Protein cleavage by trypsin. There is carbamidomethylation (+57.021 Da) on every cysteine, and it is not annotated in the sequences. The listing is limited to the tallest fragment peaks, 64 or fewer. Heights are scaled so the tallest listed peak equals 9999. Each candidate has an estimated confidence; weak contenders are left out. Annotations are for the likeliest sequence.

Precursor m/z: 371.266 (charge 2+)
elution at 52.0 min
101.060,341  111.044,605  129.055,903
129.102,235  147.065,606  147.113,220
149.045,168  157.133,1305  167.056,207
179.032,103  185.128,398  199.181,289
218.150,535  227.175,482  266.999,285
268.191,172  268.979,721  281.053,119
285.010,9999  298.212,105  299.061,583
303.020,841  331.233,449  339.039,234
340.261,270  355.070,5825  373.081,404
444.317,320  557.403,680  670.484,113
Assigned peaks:
y1: 147.11
y2: 218.15
y3: 331.23
y4: 444.32
y5: 557.40
y6: 670.48
b2: 185.13
b3: 298.21
y1-H2O: 129.10
a2: 157.13
Possible identities:
#1 ALLLLAK (confidence 90%)
Modified residues: none
Share of listed intensity explained: 16%
Bonds covered: 6 of 6
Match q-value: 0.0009